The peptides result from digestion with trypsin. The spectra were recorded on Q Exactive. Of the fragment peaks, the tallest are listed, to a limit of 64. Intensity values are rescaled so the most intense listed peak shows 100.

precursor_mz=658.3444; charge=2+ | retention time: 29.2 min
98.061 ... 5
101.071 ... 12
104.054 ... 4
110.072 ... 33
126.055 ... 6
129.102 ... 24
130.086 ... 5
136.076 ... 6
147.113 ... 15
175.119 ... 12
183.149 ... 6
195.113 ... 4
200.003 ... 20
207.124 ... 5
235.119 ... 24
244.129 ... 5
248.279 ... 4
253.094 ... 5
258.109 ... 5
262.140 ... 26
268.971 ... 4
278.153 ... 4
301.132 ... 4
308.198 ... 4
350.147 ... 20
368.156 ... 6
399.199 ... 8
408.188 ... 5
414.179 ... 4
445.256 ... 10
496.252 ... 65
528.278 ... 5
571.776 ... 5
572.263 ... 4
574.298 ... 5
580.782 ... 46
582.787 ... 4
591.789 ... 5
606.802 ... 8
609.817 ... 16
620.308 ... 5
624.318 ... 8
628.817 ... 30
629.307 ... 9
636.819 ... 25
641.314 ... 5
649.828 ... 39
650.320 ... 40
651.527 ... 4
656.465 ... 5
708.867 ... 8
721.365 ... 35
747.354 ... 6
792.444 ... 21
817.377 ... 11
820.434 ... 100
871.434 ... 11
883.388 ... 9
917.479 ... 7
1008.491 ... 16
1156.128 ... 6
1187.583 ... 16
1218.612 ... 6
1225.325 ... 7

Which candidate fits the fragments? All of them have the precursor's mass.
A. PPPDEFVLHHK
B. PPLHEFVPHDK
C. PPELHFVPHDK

Answer: B
Matched ions (b and y): 4 for A, 13 for B and 11 for C.

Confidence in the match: 0.99
Ions assigned: 110.072 imm H; 129.102 y1-H2O; 130.086 y1-NH3; 147.113 y1; 195.113 b2; 207.124 internal PH-CO; 235.119 internal PH; 244.129 y2-H2O; 253.094 internal HD; 262.140 y2; 308.198 b3; 350.147 internal PHD; 399.199 y3; 414.179 internal HEF; 445.256 b4; 496.252 y4; 574.298 b5; 609.817 y10 2+; 624.318 internal PLHEF; 649.828 prec-NH3 2+; 721.365 b6; 792.444 a7; 820.434 b7; 871.434 y7; 1008.491 y8